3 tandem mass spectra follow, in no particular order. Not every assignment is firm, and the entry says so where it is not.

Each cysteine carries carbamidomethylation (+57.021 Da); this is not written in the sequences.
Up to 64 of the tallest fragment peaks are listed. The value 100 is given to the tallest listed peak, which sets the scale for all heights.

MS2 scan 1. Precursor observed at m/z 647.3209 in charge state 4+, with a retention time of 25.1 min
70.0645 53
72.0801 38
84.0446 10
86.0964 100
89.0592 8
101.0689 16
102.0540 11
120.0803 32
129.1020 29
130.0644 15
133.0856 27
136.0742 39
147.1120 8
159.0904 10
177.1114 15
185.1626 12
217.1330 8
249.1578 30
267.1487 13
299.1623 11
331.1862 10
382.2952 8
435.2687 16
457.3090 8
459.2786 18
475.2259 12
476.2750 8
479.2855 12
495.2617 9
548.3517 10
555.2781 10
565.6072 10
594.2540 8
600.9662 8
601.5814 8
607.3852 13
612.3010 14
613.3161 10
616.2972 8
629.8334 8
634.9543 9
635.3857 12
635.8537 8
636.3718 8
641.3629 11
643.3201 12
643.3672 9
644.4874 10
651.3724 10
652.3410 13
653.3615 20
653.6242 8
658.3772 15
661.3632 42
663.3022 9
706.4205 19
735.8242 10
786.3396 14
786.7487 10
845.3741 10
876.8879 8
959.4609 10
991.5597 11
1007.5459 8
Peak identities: 86.0964 (imm(L/I)), 70.0645 (imm(P)), 136.0742 (imm(Y)), 120.0803 (imm(F)), 249.1578 (a2+), 706.4205 (y6+), 435.2687 (y3+), 101.0689 (imm(Q)), 786.3396 (b7+), 652.3410 (y10++), 635.3857 (y5+), 102.0540 (imm(E)), 159.0904 (imm(W)), 548.3517 (y4+), 84.0446 (imm(E-H2O)), 600.9662 (y14+++), 876.8879 (b14++)
Best candidate: IYHGEDAPDERWPWQASLLFR
Probability correct: 90%
Protein: tryptase (LOC100067932, F6UD89)
Organism: Equus caballus

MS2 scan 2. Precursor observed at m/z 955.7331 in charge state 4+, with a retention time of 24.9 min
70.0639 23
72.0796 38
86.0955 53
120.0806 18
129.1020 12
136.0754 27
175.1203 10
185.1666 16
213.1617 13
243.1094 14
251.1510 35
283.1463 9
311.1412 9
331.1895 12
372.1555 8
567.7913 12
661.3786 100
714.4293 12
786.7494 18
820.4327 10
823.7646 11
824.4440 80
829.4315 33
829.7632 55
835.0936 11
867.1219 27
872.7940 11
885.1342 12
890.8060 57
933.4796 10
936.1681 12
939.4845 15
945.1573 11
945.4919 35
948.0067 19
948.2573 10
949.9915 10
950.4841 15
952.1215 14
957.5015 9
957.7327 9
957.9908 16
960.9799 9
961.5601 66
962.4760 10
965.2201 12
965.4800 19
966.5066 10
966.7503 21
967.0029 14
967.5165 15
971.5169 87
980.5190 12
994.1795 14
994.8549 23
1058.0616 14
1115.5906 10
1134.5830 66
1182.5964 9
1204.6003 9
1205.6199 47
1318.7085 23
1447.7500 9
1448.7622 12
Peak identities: 661.3786 (y5+), 971.5169 (y7+), 824.4440 (y6+), 1134.5830 (y8+), 86.0955 (imm(L/I)), 1205.6199 (y9+), 72.0796 (imm(V)), 251.1510 (b2+), 136.0754 (imm(Y)), 1318.7085 (y10+), 70.0639 (imm(P)), 120.0806 (imm(F)), 950.4841 (b25+++), 1448.7622 (y11+ iso1), 331.1895 (y5++), 567.7913 (y8++), 175.1203 (y1+), 1447.7500 (y11+), 372.1555 (int(NQE))
Best candidate: LHSMKEGIHAQQKEPM[Oxidation]IGVNQELAYFYPELFR
Probability correct: 45%
Runners-up: LHSM[Oxidation]KEGIHAQQKEPMIGVNQELAYFYPELFR (prob. 40%); none of these (prob. 15%)
Same sequence; the site is what is uncertain.
Protein: Alpha-S1-casein (CSN1S1, P02662)
Organism: Bos taurus

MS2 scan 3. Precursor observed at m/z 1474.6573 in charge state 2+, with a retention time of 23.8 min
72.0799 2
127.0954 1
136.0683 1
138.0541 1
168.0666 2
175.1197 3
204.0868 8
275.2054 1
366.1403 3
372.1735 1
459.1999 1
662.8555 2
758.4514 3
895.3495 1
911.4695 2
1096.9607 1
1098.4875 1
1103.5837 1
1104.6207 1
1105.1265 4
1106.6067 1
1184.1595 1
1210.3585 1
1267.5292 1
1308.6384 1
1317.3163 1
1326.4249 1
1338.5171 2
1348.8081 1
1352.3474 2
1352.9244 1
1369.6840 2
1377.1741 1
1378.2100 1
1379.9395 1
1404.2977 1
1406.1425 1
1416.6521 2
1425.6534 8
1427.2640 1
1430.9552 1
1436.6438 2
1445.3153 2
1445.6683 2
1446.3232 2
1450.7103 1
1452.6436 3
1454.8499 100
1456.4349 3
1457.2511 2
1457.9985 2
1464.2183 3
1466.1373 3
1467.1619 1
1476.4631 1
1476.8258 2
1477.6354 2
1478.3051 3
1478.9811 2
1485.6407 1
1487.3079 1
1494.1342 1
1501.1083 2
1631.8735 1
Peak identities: no assignments
Best candidate: unassigned

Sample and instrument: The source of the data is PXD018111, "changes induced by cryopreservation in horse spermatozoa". The biological material was derived from Equus caballus. Protein cleavage by trypsin. Note that fragmentation was by CID.